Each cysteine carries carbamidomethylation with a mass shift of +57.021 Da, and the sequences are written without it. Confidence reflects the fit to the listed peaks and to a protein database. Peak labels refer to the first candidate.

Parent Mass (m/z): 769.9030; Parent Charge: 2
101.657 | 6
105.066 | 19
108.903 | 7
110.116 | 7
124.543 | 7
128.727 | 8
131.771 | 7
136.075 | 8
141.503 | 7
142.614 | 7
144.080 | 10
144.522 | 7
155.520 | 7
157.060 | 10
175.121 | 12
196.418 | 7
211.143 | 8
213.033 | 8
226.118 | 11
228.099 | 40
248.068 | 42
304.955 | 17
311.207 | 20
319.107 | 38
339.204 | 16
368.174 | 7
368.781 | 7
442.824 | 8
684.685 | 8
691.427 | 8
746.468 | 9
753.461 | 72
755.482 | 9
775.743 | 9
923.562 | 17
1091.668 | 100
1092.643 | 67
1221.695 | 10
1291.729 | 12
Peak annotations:
ion	m/z
y1	175.121
IP internal	211.143
PAG internal	226.118
b2	248.068
b3	319.107
PAGI internal	339.204
y7	753.461
y9	923.562
y11	1091.668
y13	1291.729
Peptide call: SCAEPAGIPALLSPR (prob. 90%)
PTMs: only the fixed ones | Formula: C66H111N19O21S | Mass error: -0.5 ppm | Intensity explained: 48% | Source protein: Beta-hexosaminidase LpqI (lpqI, L7N6B0) | Residues: 48-62 | Taxon: Mycobacterium tuberculosis | Neutral mass: 1537.791 Da | Residues whose order the peaks leave open: S1-C2, P5-A6, G7-I8, P9-P14

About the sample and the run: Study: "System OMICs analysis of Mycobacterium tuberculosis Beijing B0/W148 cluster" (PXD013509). Sample species: Mycobacterium tuberculosis. Digestion protease: trypsin. Which instrument? Q Exactive.